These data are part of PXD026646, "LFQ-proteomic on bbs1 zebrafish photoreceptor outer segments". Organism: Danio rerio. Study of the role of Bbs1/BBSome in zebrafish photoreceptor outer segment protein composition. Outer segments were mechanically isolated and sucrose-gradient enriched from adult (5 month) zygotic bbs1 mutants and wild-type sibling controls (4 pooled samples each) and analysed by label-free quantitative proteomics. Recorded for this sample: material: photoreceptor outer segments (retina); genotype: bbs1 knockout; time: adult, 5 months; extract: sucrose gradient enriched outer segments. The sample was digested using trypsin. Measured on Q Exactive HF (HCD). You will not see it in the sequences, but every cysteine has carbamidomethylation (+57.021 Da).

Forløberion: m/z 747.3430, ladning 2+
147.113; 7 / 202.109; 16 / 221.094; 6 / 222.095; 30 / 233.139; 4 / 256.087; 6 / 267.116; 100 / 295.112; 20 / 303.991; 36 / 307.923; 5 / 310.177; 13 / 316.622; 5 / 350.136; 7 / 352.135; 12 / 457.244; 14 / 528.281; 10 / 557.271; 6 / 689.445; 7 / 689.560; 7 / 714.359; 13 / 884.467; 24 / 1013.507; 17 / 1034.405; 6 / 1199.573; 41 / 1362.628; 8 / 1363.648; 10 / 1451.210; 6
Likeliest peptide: MYGEEGLWAFYK (0.99)
Mods: none; Theoretical neutral mass: 1492.6697 Da; Share of listed intensity explained: 67%; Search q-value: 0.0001; Organism: Danio rerio
Peak identities: 147.113 is y1+ | 221.094 is internal YG | 267.116 is a2+ | 295.112 is b2+ | 310.177 is y2+ | 350.136 is internal YGE | 352.135 is b3+ | 457.244 is y3+ | 528.281 is y4+ | 714.359 is y5+ | 884.467 is y7+ | 1013.507 is y8+ | 1199.573 is y10+ | 1362.628 is y11+